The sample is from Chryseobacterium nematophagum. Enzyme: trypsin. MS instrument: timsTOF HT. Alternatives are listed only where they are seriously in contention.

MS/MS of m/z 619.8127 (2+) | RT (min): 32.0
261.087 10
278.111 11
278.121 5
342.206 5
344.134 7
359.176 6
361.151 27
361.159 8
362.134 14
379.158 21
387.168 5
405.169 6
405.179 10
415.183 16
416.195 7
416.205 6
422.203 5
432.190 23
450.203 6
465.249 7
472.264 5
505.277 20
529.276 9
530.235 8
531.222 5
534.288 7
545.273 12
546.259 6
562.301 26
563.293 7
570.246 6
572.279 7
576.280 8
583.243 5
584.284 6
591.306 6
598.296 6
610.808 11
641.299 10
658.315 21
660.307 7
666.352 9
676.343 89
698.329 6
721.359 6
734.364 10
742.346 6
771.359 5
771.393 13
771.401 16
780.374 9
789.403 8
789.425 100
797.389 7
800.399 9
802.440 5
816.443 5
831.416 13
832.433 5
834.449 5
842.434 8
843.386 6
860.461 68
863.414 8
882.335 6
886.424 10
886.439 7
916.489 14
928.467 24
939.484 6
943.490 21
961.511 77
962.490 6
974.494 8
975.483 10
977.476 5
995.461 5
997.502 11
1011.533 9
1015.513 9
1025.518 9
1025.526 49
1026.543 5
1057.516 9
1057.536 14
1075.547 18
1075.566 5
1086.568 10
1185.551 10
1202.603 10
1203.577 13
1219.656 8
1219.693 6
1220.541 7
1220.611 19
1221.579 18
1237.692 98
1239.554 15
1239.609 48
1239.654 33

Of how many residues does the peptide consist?
Residues: 11.

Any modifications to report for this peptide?
No, nothing to report.

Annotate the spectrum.
261.087 b2-NH3 | 278.111 b2 | 361.151 b3-H2O | 362.134 b3-NH3 | 379.158 b3 | 416.195 int NGPF | 422.203 a4 | 432.190 b4-H2O | 450.203 b4 | 505.277 y4 | 529.276 y10-H2O++ | 545.273 b5-H2O | 546.259 b5-NH3 | 562.301 y5 | 563.293 b5 | 610.808 precursor-H2O++ | 660.307 b6-NH3 | 676.343 y6 | 789.425 y7 | 831.416 b8 | 860.461 y8 | 943.490 y9-H2O | 961.511 y9 | 1057.536 y10-H2O | 1075.547 y10

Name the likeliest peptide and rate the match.
YNTAINGPFNK
Confidence: almost certain
Could also be: none close

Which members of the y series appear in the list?
y4, y5, y6, y7, y8, y9 and y10.

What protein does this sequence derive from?
DUF1573 domain-containing protein (D1631_06725, A0A3M7TDI0), residues 87 to 97; the same sequence is also encoded elsewhere (other genes: 1).

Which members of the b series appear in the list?
b2, b3, b4, b5 and b8.

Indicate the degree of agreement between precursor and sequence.
The theoretical value, m/z 619.8118, yields a relative error of +1.4 ppm.